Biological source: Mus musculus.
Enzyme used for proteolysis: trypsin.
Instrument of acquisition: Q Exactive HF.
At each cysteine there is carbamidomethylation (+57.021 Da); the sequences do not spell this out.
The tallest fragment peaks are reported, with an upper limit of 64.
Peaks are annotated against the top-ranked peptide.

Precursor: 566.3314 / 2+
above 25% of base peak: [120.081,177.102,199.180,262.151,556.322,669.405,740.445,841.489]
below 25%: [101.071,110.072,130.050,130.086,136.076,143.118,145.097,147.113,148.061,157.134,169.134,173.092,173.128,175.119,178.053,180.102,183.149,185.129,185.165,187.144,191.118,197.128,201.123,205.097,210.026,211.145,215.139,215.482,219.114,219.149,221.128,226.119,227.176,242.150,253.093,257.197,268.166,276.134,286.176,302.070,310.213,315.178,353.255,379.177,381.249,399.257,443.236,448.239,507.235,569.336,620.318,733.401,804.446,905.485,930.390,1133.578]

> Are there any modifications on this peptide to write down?
The answer is yes: oxidation on M9.

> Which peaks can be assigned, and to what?
mz,ion
175.119,y1
379.177,y3
507.235,y4
620.318,y5
733.401,y6
804.446,y7
905.485,y8
227.176,b2
399.257,b4
315.178,y3-CH4SO
443.236,y4-CH4SO
556.322,y5-CH4SO
669.405,y6-CH4SO
740.445,y7-CH4SO
841.489,y8-CH4SO
310.213,b3-H2O
381.249,b4-H2O
199.180,a2
101.071,immonium Q

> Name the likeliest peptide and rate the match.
{"ILTAIIQGM[+15.9949]R": "99%"}

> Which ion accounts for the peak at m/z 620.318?
The peak at m/z 620.318 belongs to y5, i.e. the last 5 residues (IQGMR), charge 1+.

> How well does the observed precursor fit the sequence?
The deviation from the calculated m/z of 566.3314 is +0.1 ppm.

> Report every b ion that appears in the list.
b2 and b4.